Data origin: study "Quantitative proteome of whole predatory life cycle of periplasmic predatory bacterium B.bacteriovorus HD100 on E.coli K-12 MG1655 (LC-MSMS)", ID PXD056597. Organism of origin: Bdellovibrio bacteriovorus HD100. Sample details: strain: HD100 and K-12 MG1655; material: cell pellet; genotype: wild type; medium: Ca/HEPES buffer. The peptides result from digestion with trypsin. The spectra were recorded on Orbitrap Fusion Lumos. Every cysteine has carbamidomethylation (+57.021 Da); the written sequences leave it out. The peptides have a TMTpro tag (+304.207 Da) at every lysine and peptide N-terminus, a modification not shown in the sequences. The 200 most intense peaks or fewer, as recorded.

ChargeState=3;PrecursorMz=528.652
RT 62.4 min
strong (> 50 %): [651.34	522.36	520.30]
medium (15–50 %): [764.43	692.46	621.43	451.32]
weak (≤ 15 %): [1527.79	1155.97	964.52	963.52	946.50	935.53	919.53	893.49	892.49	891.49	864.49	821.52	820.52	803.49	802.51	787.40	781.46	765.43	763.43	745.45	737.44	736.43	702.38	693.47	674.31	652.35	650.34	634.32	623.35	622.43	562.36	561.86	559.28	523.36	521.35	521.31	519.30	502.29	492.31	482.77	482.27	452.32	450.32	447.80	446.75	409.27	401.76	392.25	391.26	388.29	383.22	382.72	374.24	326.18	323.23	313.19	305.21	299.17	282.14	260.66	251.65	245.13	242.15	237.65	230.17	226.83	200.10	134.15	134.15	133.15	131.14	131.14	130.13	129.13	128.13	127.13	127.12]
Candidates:
1. SQMLQAVAK	99%
Mods: only the fixed ones; Chemical formula: C57[13C]14H124N14[15N]4O19S; Protein's organism: Bdellovibrio bacteriovorus; Neutral mass: 1582.934 Da; Stretches of unproven order: none
Ion assignments:
m/z 127.12: reporter ion
m/z 127.13: reporter ion
m/z 128.13: reporter ion
m/z 129.13: reporter ion
m/z 130.13: reporter ion
m/z 131.14: reporter ion
m/z 131.14: reporter ion
m/z 133.15: reporter ion
m/z 134.15: reporter ion
m/z 134.15: reporter ion
m/z 200.10: internal QA
m/z 242.15: internal LQ
m/z 245.13: internal ML
m/z 299.17: internal QAV
m/z 305.21: tag ion
m/z 313.19: internal LQA
m/z 392.25: b1
m/z 451.32: y1
m/z 452.32: y1 13C
m/z 492.31: a2
m/z 502.29: b2-H2O
m/z 520.30: b2
m/z 521.31: b2 13C
m/z 522.36: y2
m/z 523.36: y2 13C
m/z 621.43: y3
m/z 622.43: y3 13C
m/z 623.35: a3
m/z 634.32: b3-NH3
m/z 651.34: b3
m/z 652.35: b3 13C
m/z 692.46: y4
m/z 693.47: y4 13C
m/z 736.43: a4
m/z 737.44: a4 13C
m/z 764.43: b4
m/z 765.43: b4 13C
m/z 803.49: y5-NH3
m/z 820.52: y5
m/z 821.52: y5 13C
m/z 864.49: a5
m/z 892.49: b5
m/z 893.49: b5 13C
m/z 935.53: a6
m/z 946.50: b6-NH3
m/z 963.52: b6
m/z 964.52: b6 13C